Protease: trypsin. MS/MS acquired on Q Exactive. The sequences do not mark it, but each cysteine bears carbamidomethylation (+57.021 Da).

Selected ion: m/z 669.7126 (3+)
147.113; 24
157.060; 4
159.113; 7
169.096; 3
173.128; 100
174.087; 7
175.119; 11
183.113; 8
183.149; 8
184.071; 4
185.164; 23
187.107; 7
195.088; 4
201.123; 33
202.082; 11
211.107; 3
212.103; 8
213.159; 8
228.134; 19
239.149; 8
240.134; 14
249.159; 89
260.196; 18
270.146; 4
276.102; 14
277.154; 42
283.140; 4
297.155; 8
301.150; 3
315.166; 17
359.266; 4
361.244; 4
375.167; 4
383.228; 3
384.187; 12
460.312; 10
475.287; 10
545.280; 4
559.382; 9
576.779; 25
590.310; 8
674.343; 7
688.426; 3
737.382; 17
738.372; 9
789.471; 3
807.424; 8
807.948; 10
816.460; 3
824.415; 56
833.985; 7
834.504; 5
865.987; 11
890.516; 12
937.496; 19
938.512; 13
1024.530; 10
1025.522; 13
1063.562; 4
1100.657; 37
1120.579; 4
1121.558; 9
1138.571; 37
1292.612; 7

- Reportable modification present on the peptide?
  Yep: oxidation on M5.

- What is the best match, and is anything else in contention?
  1) YLVQM[Oxidation]QKPLTTEVTVLK	99%

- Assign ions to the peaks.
  147.11: y1; 260.20: y2; 359.27: y3; 460.31: y4; 559.38: y5; 688.43: y6; 789.47: y7; 890.52: y8; 1100.66: y10; 816.46: y14^2+; 865.99: y15^2+; 277.15: b2; 807.95: y14-NH3^2+; 833.99: y15-CH4SO^2+; 249.16: a2; 375.17: internal VQM[Oxidation]

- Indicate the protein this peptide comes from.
  Gelsolin-like domain-containing protein (PANT1444_LOCUS3484, A0A7S0HCW5), residues 349 to 365; the same sequence is also encoded elsewhere (other genes: 1).

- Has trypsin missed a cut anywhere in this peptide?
  No.